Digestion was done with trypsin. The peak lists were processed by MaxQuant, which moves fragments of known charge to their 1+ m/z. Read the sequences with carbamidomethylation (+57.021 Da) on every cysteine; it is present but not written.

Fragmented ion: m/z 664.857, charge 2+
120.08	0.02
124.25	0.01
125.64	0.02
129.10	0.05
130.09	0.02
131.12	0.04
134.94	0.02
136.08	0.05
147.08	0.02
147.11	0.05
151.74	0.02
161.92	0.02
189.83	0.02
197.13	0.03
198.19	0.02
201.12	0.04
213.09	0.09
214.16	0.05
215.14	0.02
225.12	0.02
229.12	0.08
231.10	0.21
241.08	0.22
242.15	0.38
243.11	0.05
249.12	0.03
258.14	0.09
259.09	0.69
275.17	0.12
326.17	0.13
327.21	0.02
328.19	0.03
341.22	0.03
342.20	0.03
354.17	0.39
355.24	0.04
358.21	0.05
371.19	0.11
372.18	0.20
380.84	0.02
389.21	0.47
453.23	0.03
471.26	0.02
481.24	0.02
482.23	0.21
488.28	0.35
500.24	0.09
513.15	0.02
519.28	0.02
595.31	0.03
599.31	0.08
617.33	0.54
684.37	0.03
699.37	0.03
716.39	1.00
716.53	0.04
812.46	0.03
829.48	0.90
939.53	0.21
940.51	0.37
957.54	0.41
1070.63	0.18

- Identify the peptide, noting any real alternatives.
  EEIQIVEVNQK
Confidence: high, 99%
Alternatives: n/a

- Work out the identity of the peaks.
  147.11 → y1
275.17 → y2
389.21 → y3
488.28 → y4
617.33 → y5
716.39 → y6
829.48 → y7
957.54 → y8
1070.63 → y9
259.09 → b2
500.24 → b4
940.51 → b8
129.10 → y1-H2O
130.09 → y1-NH3
258.14 → y2-NH3
471.26 → y4-NH3
599.31 → y5-H2O
699.37 → y6-NH3
812.46 → y7-NH3
939.53 → y8-H2O
241.08 → b2-H2O
354.17 → b3-H2O
482.23 → b4-H2O
595.31 → b5-H2O
231.10 → a2
201.12 → VE-CO internal
214.16 → IQ-CO internal
229.12 → VE internal
242.15 → IQ internal
243.11 → NQ internal
328.19 → VEV internal
341.22 → QIV internal
342.20 → IVE internal
355.24 → IQI internal
371.19 → EIQ internal

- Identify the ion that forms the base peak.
  The peak at m/z 716.39 belongs to y6, i.e. the last 6 residues (VEVNQK), charge 1+.

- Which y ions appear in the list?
  y1, y2, y3, y4, y5, y6, y7, y8 and y9.

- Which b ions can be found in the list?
  b2, b4 and b8.